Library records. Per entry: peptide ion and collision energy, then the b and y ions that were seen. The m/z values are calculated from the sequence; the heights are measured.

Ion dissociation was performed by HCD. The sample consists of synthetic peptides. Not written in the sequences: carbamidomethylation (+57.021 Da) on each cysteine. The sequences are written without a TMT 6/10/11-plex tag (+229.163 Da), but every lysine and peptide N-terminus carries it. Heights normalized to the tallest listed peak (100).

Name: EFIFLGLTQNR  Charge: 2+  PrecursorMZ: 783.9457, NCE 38
-----
175.1190  45 (y1)
289.1619  8 (y2)
359.2128  100 (b1)
417.2205  8 (y3)
506.2812  76 (b2)
518.2681  9 (y4)
619.3653  62 (b3)
631.3522  5 (y5)
688.3737  30 (y6)
766.4337  56 (b4)
801.4577  24 (y7)
879.5178  23 (b5)
936.5392  38 (b6)
948.5261  37 (y8)
1049.6233  10 (b7)
1061.6102  18 (y9)
1150.6710  5 (b8)
1208.6786  26 (y10)
1278.7295  1 (b9)
-----

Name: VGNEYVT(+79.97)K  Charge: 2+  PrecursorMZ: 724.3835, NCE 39
-----
329.2386  98 (b1)
376.2757  97 (y1)
386.2601  36 (b2)
500.3030  43 (b3)
629.3456  100 (b4)
792.4089  74 (b5)
891.4774  35 (b6)
-----

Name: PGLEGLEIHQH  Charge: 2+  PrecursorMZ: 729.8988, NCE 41
-----
156.0768  39 (y1)
284.1353  10 (y2)
384.2444  12 (b2)
421.1942  8 (y3)
497.3285  17 (b3)
534.2783  2 (y4)
588.3347  3 (b9^2)
626.3711  24 (b4)
683.3926  35 (b5)
796.4766  34 (b6)
925.5192  100 (b7)
1038.6033  24 (b8)
1175.6622  2 (b9)
-----

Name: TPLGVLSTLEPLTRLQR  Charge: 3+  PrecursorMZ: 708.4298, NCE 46
-----
175.1190  45 (y1)
303.1775  6 (y2)
331.2179  67 (b1)
393.7509  2 (y6^2)
416.2616  13 (y3)
428.2707  2 (b2)
442.2773  32 (y7^2)
541.3547  15 (b3)
572.3627  2 (y4)
598.3762  100 (b4)
613.8644  1 (y10^2)
657.3804  9 (y11^2)
697.4446  64 (b5)
713.9225  1 (y12^2)
763.4567  2 (y13^2)
791.9674  5 (y14^2)
810.5287  11 (b6)
848.5094  3 (y15^2)
883.5472  11 (y7)
897.0358  5 (y16^2)
897.5607  12 (b7)
998.6083  2 (b8)
1012.5898  2 (y8)
1125.6738  2 (y9)
1226.7216  2 (y10)
1426.8376  2 (y12)
-----

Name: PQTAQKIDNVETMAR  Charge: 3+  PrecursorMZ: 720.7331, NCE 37
-----
175.1190  100 (y1)
246.1561  83 (y2)
455.2816  17 (b2)
478.2442  28 (y4)
556.3292  17 (b3)
556.8450  39 (b6^2)
607.2868  6 (y5)
613.3871  11 (b7^2)
627.3663  11 (b4)
670.9006  78 (b8^2)
703.3871  11 (y10^2)
727.9220  39 (b9^2)
755.4249  11 (b5)
767.4164  11 (y11^2)
777.4562  22 (b10^2)
802.9350  6 (y12^2)
820.3982  61 (y7)
841.9775  33 (b11^2)
853.4589  22 (y13^2)
892.5013  11 (b12^2)
935.4251  17 (y8)
1048.5092  11 (y9)
-----